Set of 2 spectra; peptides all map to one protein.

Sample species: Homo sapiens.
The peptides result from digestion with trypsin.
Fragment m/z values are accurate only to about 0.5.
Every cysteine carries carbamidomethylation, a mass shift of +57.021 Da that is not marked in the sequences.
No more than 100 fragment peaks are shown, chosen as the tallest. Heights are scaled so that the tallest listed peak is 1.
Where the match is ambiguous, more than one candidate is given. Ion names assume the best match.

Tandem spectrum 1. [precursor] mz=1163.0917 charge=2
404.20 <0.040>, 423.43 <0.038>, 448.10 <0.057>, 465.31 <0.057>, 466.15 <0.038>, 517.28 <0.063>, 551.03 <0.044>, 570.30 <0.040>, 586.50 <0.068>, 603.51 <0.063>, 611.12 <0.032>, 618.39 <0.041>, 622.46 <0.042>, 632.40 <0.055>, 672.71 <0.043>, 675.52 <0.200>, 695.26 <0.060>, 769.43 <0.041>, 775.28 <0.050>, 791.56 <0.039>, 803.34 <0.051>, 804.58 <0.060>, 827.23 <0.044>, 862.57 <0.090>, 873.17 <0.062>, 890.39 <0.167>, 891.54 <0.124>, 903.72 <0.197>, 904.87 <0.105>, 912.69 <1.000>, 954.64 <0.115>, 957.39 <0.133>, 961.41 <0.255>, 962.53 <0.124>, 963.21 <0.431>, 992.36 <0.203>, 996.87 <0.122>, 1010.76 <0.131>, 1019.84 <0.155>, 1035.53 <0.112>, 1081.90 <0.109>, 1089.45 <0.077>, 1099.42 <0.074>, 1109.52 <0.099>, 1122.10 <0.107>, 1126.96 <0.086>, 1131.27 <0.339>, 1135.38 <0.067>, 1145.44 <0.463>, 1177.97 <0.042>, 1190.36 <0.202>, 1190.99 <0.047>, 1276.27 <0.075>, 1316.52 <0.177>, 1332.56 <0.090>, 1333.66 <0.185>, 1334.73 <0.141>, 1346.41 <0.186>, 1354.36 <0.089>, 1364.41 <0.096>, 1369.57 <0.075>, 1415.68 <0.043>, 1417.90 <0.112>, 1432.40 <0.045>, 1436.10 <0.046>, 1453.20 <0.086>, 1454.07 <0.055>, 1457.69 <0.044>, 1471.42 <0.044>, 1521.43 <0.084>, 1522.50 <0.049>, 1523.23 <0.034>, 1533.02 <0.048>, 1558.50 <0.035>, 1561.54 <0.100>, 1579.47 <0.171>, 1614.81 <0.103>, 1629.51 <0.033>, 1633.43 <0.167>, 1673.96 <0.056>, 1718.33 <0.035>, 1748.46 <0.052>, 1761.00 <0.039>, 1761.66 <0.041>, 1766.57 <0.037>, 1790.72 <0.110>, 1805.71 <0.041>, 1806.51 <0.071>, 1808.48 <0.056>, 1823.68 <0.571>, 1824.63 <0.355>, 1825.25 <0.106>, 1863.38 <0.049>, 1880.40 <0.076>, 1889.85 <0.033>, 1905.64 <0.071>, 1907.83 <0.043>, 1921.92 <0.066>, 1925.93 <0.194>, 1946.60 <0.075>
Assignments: y3 +QTR (404.20) | y4 +L (517.28) | y5 +T (618.39) | y6 +G (675.52) | y7 +Q (803.34) | y8 +S (890.39) | y9 +A (961.41) | y10 +Q (1089.45) | y11 +T (1190.36) | y12 +E(me) (1333.66) | y14 +FV (1579.47) | y16 +PM(ox) (1823.68) | y16^2 (912.69) | y17^2 +T (963.21) | y18^2 +L (1019.84) | b9 (992.36) | b10 +E(me) (1135.38) | b12 +TQ (1364.41) | b18 (1921.92) | y12-NH3 (1316.52) | y13-NH3 (1415.68) | y16-H2O (1805.71) | y17-NH3 (1907.83) | b12-H2O (1346.41) | b17-H2O (1790.72) | y9+i (962.53) | y12+i (1334.73) | y16+i (1824.63)
Best candidate: STVLTPM(ox)FVE(me)TQASQGTLQTR
Match confidence: 85%
Other candidates: another sequence or form [15%]

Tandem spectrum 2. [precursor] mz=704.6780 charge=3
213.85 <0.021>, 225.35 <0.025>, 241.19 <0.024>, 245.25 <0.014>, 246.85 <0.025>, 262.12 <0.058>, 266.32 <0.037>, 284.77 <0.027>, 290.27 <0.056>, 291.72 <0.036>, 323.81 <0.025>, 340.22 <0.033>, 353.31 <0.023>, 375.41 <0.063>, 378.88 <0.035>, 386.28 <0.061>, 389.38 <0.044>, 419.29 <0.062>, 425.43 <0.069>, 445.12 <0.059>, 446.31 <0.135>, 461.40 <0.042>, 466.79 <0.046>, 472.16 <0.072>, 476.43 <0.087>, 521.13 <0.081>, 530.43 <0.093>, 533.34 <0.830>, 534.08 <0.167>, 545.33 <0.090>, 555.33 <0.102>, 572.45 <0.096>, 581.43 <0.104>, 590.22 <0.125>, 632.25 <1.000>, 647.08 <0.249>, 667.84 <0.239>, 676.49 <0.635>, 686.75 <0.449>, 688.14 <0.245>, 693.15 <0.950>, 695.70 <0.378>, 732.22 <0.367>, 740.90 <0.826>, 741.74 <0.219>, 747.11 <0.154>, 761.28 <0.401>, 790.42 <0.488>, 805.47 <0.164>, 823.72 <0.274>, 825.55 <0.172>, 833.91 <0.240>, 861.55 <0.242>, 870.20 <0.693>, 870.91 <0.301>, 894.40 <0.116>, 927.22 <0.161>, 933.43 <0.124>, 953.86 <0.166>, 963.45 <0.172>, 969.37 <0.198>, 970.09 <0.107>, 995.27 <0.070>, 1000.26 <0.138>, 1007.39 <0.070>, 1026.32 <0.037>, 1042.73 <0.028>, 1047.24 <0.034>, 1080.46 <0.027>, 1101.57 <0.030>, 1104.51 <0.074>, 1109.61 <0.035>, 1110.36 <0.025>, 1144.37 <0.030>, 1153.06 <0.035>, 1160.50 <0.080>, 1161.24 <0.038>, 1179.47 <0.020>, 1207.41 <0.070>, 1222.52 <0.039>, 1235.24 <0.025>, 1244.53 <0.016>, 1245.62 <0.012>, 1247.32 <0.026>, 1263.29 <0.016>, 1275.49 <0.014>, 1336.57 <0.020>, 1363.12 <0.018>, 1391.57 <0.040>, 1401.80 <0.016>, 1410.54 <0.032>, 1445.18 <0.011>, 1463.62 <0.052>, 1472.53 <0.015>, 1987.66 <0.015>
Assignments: y2 +SR (262.12) | y4 +AL (446.31) | y6 +VS (632.25) | y7 +E (761.28) | y8^2 +W(kyn) (476.43) | y10 +NN (1179.47) | y10^2 (590.22) | y15^2 (870.20) | y16^2 +L (927.22) | b8 (805.47) | b9 +K (933.43) | b12^2 +NNW(kyn) (676.49) | b13^2 +E (740.90) | b14^2 +V (790.42) | b15^2 +S (833.91) | b18^2 +ALS (969.37) | y15-H2O^2 (861.55) | b11-H2O^2 (572.45) | b13-NH3 (1463.62) | y5 or y9^2 (533.34) | b11^2 or y10-H2O^2 (581.43) | b13-H2O^2 or b13-NH3^2 (732.22) | y17-H2O^2 or y17-NH3^2 (953.86)
Best candidate: TSALSDETKNNW(kyn)EVSALSR
Match confidence: 90%

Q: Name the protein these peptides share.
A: DNA-dependent protein kinase catalytic subunit (PRKDC, P78527).